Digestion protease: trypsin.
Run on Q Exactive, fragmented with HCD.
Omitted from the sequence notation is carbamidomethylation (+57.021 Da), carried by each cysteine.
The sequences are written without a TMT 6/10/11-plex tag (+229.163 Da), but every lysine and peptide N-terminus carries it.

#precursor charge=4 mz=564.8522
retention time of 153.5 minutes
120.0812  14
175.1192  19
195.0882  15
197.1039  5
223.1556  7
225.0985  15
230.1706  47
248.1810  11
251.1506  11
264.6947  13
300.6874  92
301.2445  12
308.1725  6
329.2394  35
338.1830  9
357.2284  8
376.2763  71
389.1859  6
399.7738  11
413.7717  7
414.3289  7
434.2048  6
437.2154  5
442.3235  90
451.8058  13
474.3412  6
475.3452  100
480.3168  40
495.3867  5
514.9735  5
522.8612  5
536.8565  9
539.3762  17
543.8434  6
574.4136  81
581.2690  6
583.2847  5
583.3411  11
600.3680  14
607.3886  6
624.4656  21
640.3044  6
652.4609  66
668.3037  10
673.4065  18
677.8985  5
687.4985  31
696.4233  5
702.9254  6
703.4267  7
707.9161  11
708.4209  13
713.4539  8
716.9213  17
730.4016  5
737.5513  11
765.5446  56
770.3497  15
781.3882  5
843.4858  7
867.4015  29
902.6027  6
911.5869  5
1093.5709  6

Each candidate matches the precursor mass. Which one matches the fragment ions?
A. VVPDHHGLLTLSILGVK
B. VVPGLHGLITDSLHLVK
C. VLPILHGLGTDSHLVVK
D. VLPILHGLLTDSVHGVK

It is C, VLPILHGLGTDSHLVVK.

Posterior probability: 99%
Fragment assignments:
  475.35 y2+
  442.32 b2+
  574.41 y3+
  376.28 y1+
  652.46 b4+
  765.54 b5+
  230.17 whole tag
  480.32 b7++
  329.24 b1+
  687.50 y4+
  624.47 a4+
  673.41 b11++
  539.38 b3+
  716.92 b12++
  225.10 internal-SH
  195.09 internal-HG
  708.42 b12-H2O++ isotope
  451.81 b6++
  301.24 a1+
  737.55 a5+
  251.15 internal-LH
  707.92 b12-H2O++
  338.18 internal-SHL
  536.86 b8++
  414.33 a2+
  223.16 internal-LH-CO
  308.17 internal-LHG
  902.60 b6+
  911.59 y6+
  197.10 internal-SH-CO
  677.90 y11++